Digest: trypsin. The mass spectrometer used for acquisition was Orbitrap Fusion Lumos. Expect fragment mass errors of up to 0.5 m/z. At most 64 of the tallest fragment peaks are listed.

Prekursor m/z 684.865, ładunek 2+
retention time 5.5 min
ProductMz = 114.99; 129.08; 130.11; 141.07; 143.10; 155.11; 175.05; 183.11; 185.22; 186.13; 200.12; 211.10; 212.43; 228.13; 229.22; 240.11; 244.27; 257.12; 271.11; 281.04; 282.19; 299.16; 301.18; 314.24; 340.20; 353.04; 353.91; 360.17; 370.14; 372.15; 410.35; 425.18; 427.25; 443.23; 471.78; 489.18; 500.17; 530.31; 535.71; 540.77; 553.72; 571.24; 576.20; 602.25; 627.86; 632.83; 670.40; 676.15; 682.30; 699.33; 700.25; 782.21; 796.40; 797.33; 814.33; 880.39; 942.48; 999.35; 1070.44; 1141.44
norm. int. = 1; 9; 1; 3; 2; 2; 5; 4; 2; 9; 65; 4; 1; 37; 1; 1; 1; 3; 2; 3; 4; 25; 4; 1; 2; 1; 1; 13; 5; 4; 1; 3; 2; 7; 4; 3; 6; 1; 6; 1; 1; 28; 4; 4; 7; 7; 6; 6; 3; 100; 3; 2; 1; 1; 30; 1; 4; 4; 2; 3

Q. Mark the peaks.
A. 175.05: y1; 360.17: y3; 489.18: y4; 602.25: y5; 699.33: y6; 814.33: y7; 942.48: y8; 471.78: y8(2+); 999.35: y9; 500.17: y9(2+); 535.71: y10(2+); 1141.44: y11; 571.24: y11(2+); 627.86: y12(2+); 228.13: b2; 299.16: b3; 370.14: b4; 670.40: b7; 682.30: y6-17; 211.10: b2-17; 281.04: b3-18; 282.19: b3-17; 200.12: a2; 700.25: y6 isotope

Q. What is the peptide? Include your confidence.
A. NIAAGKDPLEGQR
Estimated probability: 99%

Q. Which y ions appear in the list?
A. y1, y3, y4, y5, y6, y7, y8, y9, y10, y11 and y12.

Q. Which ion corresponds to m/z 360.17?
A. m/z: 360.17 | Ion: y3 | Description: the last 3 residues (GQR), charge 1+

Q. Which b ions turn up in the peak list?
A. b2, b3, b4 and b7.

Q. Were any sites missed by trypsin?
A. Cleavage did not occur after K6; the total is 1.